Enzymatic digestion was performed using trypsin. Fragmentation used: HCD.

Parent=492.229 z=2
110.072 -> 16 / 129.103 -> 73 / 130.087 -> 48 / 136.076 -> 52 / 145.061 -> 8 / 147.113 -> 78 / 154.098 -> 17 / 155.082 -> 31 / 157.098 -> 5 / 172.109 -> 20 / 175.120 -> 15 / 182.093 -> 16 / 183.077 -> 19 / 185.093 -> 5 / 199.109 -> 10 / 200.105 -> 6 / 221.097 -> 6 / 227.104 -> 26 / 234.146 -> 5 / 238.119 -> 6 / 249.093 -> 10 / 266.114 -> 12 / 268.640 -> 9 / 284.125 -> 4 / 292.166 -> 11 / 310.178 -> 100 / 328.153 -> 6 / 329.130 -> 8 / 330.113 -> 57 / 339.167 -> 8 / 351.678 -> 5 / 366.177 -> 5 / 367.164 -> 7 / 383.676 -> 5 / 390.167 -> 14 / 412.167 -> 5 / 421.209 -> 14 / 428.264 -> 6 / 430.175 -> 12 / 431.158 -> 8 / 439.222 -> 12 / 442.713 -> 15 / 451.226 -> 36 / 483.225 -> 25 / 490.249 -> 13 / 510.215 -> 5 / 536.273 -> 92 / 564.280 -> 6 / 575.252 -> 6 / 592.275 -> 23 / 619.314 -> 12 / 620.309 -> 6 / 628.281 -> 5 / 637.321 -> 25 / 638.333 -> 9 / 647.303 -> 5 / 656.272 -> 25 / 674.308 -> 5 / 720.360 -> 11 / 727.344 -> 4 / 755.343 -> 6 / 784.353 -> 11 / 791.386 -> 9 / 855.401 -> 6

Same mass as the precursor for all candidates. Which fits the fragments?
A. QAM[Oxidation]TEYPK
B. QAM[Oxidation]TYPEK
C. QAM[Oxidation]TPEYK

C; QAM[Oxidation]TPEYK.

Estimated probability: 0.99
Labelled peaks: y_1 (147.11) | y_2 (310.18) | y_3 (439.22) | y_4 (536.27) | y_4^2 (268.64) | y_5 (637.32) | y_6 (784.35) | y_7 (855.40) | b_2 (200.11) | y_1-H2O (129.10) | y_1-NH3 (130.09) | y_2-H2O (292.17) | y_3-H2O (421.21) | y_5-H2O (619.31) | y_6-CH4SO (720.36) | y_6-H2O^2 (383.68) | b_2-H2O (182.09) | b_2-NH3 (183.08) | b_3-H2O (329.13) | b_3-NH3 (330.11) | b_4-H2O (430.18) | b_4-NH3 (431.16) | b_6-H2O (656.27) | a_2 (172.11) | p-H2O^2 (483.23) | internal-TP (199.11) | internal-M[Oxidation]T-CO (221.10) | internal-PE (227.10) | internal-M[Oxidation]T (249.09) | internal-TPE (328.15) | internal-PEY (390.17) | imm. Y (136.08)